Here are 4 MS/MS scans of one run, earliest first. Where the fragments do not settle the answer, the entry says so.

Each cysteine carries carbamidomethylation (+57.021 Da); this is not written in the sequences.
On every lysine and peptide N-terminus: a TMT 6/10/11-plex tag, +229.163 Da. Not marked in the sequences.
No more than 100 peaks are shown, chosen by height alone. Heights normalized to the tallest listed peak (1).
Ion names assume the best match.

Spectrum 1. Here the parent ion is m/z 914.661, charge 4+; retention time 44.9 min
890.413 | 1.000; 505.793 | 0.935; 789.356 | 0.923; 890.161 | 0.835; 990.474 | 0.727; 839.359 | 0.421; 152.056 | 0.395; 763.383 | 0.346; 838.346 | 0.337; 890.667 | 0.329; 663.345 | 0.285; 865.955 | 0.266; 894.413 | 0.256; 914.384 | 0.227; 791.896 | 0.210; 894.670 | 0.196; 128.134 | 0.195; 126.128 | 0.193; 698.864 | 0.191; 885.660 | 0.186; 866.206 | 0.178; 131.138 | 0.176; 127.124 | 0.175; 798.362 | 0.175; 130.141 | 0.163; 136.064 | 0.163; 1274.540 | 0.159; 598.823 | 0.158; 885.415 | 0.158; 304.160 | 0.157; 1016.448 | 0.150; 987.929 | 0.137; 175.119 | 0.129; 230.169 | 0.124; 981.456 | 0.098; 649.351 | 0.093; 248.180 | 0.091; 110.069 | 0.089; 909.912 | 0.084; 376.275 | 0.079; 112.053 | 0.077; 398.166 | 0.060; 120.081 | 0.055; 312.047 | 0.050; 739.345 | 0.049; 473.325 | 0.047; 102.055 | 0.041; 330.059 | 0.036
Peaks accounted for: 505.79 b7^2; 789.36 y13-H3PO4^2; 990.47 b18^2; 839.36 y6; 763.38 b12^2; 838.35 y13^2; 663.35 b10^2; 791.90 b13^2; 128.13 reporter ion; 126.13 reporter ion; 698.86 b11^2; 131.14 reporter ion; 127.12 reporter ion; 130.14 reporter ion; 598.82 b9^2; 304.16 y2; 1016.45 y19-H3PO4^2; 987.93 y18-H3PO4^2; 175.12 y1; 230.17 intact tag; 909.91 prec-H2O^4; 398.17 internal-PGAGD; 120.08 imm F; 102.06 imm E
Call: LRELGPDGEEAEGPGAGDGPPRS[Phospho]FDWGYEER at M+1 90%
Molecular formula: C152[13C]4H230N42[15N]O57P
Matched intensity: 55%
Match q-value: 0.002
Taxon: Homo sapiens

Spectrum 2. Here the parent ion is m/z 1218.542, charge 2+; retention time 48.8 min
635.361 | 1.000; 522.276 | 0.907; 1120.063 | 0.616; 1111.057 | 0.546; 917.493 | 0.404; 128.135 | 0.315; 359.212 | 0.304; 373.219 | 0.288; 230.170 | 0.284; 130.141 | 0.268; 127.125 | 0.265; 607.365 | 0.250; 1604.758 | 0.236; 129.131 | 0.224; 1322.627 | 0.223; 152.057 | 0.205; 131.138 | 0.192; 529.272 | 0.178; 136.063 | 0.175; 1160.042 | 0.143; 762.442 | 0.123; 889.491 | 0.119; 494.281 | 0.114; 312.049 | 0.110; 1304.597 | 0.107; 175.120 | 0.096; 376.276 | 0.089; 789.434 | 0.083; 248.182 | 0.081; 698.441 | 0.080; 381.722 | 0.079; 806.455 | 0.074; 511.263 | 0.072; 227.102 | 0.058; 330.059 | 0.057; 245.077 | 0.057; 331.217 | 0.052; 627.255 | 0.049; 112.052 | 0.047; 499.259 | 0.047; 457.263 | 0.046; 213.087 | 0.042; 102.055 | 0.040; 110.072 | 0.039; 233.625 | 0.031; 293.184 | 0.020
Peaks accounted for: 635.36 b3; 522.28 b2; 917.49 b6; 128.14 reporter ion; 359.21 b1; 373.22 y3; 230.17 intact tag; 130.14 reporter ion; 127.13 reporter ion; 607.37 a3; 129.13 reporter ion; 131.14 reporter ion; 529.27 y5-H3PO4; 494.28 a2; 175.12 y1; 789.43 b5; 331.22 a1; 627.26 y5; 102.06 imm E
Call: EYIPGQPPLS[Phospho]QSSDSS[Phospho]PTR at M+1 30%; else EYIPGQPPLSQS[Phospho]SDSS[Phospho]PTR at M+1 25%; else EYIPGQPPLSQSS[Phospho]DSS[Phospho]PTR at M+1 20%; else EYIPGQPPLS[Phospho]QSSDS[Phospho]SPTR at M+1 5%

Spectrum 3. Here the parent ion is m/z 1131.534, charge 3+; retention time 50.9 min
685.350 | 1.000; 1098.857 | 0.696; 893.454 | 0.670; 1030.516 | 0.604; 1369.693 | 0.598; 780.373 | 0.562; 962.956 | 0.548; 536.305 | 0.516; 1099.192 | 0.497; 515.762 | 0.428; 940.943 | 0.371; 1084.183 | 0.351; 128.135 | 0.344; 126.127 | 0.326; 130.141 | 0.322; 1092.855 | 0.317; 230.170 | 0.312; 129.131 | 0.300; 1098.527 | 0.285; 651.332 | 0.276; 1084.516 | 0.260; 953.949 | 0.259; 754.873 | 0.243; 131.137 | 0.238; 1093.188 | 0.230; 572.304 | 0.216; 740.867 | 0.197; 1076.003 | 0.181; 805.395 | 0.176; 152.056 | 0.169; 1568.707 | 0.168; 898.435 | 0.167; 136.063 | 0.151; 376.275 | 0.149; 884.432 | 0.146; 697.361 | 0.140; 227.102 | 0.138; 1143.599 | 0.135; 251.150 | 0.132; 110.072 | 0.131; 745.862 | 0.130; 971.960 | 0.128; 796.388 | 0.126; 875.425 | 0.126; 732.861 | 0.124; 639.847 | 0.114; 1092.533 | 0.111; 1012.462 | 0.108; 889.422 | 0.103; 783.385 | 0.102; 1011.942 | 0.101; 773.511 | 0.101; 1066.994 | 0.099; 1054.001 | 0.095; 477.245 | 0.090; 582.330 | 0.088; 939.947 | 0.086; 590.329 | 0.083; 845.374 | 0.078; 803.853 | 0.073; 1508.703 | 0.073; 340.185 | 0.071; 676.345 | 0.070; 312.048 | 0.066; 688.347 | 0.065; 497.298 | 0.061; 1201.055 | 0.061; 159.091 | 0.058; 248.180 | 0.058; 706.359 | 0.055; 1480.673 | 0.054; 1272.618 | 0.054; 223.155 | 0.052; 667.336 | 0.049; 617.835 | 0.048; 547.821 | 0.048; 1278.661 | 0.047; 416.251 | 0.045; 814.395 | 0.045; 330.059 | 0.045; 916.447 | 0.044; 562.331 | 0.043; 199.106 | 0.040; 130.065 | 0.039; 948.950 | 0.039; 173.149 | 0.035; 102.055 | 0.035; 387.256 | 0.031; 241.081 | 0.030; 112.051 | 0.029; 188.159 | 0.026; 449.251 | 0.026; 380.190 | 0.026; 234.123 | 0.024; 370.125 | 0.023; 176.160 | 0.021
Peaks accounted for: 685.35 y9^2; 1098.86 prec-H3PO4^3 M+1; 893.45 y5; 1030.52 y6; 1369.69 y9; 780.37 y4; 962.96 b12-H3PO4^2; 536.31 y2; 1099.19 prec-H3PO4^3 M+2; 515.76 y6^2; 128.14 reporter ion; 126.13 reporter ion; 130.14 reporter ion; 230.17 intact tag; 129.13 reporter ion; 1098.53 prec-H3PO4^3; 651.33 y3; 754.87 b9-H3PO4^2; 131.14 reporter ion; 572.30 y7^2; 740.87 y10-H2O^2; 1076.00 b14-H3PO4^2; 805.40 b10-H3PO4^2; 898.44 b11-H3PO4^2; 376.28 y1; 884.43 y12-H2O^2; 697.36 b8-H3PO4^2; 227.10 internal-EP; 1143.60 y7; 251.15 internal-IH; 110.07 imm H; 639.85 b7-H3PO4^2; 1011.94 b12^2; 773.51 b2; 477.25 internal-PEIH; 582.33 b6-H3PO4^2; 590.33 internal-PEIHL; 845.37 b10-H2O^2; 803.85 b9^2; 340.19 internal-PEI; 676.35 y9-H2O^2; 497.30 b4^2; 159.09 imm W; 223.16 internal-IH-CO; 547.82 b5^2; 416.25 b1; 199.11 internal-EP-CO; 102.06 imm E; 387.26 b2^2; 380.19 internal-EIH
Call: WKGYTS[Phospho]DDDTWEPEIHLEDCK at M+1 95%
Molecular formula: C139[13C]12H223N31[15N]3O50PS
Matched intensity: 72%
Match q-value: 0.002
Taxon: Homo sapiens

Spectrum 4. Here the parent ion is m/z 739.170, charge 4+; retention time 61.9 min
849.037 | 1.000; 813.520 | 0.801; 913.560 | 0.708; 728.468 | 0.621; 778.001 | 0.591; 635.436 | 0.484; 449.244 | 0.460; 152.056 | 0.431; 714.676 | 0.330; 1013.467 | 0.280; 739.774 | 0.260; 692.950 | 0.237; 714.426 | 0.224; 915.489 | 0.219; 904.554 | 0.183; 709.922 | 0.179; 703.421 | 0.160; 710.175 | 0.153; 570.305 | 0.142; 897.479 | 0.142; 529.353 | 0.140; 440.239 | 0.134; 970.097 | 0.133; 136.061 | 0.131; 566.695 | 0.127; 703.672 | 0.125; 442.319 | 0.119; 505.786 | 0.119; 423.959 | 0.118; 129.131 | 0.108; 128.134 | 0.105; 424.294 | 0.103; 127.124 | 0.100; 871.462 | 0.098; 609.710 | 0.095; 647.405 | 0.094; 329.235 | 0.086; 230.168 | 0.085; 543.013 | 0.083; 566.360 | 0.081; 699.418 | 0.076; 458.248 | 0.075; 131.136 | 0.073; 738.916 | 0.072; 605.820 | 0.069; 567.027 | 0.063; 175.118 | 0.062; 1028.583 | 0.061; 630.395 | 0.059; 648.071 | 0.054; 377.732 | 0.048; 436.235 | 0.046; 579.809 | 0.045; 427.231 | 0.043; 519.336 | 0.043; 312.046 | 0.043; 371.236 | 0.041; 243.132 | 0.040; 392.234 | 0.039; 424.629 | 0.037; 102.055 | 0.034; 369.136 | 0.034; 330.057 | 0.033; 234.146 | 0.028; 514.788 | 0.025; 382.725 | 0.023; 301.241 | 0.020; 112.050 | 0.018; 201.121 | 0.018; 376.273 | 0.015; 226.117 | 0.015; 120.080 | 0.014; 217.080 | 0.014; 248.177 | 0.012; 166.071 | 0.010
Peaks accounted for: 849.04 y12^2; 813.52 y11^2; 913.56 y13^2; 728.47 y9^2; 778.00 y10^2; 635.44 y7^2; 1013.47 b7; 692.95 y8^2; 915.49 b7-H3PO4; 904.55 y13-H2O^2; 529.35 b3; 970.10 y14^2; 566.70 y12^3 M+1; 442.32 b2; 423.96 y7^3; 129.13 reporter ion; 128.13 reporter ion; 424.29 y7^3 M+1; 127.12 reporter ion; 329.24 b1; 230.17 intact tag; 566.36 y12^3; 699.42 b5-H3PO4; 131.14 reporter ion; 567.03 y12^3 M+2; 175.12 y1; 1028.58 b8-H3PO4; 630.40 b4; 371.24 y3; 243.13 internal-LE; 424.63 y7^3 M+2; 102.06 imm E; 301.24 a1; 201.12 internal-LS; 217.08 internal-TD
Call: VLSTS[Phospho]TDLEAAVADALKKPVR at M+2 85%; else VLSTST[Phospho]DLEAAVADALKKPVR at M+2 10%
Molecular formula: C119[13C]12H227N29[15N]3O41P
Matched intensity: 63%
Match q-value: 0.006
Taxon: Homo sapiens

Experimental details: The specimen is from Homo sapiens. Sample details: strain: NCI-H1155; material: cells; health: lung cancer cell line; dose: 1 µM; time: 3 h; extract: IMAC phosphopeptide enrichment; tmt channels: DMSO vehicle, foretinib, cabozantinib (duplicates each). Digest: trypsin. Mass spectrometer: Q Exactive.